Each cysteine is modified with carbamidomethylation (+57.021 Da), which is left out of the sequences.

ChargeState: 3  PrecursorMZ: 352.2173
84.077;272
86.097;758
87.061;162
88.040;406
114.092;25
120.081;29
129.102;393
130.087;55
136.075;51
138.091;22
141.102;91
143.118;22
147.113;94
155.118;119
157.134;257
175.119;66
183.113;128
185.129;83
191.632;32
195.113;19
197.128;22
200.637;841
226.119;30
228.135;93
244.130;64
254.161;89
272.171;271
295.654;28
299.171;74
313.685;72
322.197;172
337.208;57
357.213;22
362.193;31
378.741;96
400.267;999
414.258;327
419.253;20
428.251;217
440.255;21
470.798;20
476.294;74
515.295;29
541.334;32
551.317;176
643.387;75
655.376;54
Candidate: NIAIKDPRK
ID confidence: very strong, 99%
Alternatives: nothing close
Explained intensity: 75%
Precursor neutral mass: 1053.630 Da
Peaks accounted for: 400.267 y3 | 200.637 y3(2+) | 86.097 Imm-L/I | 88.040 Imm-D | 129.102 y1-H2O | 414.258 y7(2+) | 157.134 int IA-CO | 428.251 int AIKD | 322.197 y5(2+) | 378.741 y6(2+) | 147.113 y1 | 228.135 b2 | 254.161 int PR | 185.129 int IA | 643.387 y5 | 299.171 b3 | 313.685 y5-NH3(2+) | 244.130 int KD | 130.087 y1-NH3 | 655.376 b6 | 515.295 y4 | 357.213 int IKD | 470.798 y8(2+)

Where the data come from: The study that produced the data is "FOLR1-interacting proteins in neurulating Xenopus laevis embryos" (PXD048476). The sample under study is from Xenopus laevis. For digestion, trypsin was used. Spectrometer: Q Exactive.